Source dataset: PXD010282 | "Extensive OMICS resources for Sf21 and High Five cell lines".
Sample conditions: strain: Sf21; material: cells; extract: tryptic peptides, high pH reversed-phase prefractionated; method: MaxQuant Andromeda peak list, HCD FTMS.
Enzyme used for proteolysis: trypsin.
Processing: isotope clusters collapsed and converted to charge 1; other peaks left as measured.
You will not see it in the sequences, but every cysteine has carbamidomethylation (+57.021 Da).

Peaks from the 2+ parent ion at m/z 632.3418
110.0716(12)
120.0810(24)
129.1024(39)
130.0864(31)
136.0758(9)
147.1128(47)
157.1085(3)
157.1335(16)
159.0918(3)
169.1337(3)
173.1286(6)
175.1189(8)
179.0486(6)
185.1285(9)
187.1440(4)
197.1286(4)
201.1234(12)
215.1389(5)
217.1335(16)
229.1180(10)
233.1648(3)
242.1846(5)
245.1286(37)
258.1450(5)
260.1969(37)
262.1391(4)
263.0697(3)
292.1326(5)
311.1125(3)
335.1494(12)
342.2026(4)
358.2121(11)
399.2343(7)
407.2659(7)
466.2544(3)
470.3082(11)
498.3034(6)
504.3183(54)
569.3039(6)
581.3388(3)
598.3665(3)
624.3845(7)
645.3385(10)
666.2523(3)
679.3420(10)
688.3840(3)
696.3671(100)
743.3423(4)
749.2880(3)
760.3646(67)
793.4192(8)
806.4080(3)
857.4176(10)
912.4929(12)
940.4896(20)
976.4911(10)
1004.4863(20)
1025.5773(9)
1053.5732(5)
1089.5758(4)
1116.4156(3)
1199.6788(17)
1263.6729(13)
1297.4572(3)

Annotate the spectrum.
696.3671 b6-CH4SO
760.3646 b6
504.3183 y4
147.1128 y1
129.1024 y1-H2O
245.1286 PF internal
260.1969 y2
130.0864 y1-NH3
120.0810 immonium F
940.4896 b8-CH4SO
1004.4863 b8
217.1335 PF-CO internal
1263.6729 precursor
201.1234 EV-CO internal
470.3082 a4
358.2121 PFI internal
857.4176 b7
645.3385 b5
229.1180 EV internal
976.4911 a8
793.4192 b7-CH4SO
399.2343 b3
407.2659 y3
498.3034 b4
1053.5732 b9-CH4SO
242.1846 y2-H2O
342.2026 IEV internal
743.3423 b6-NH3
263.0697 M[Oxidation]D internal
581.3388 b5-CH4SO

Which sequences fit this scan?
RIEVM[Oxidation]DPFIK
Posterior probability: 99%

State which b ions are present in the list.
b3, b4, b5, b6, b7 and b8.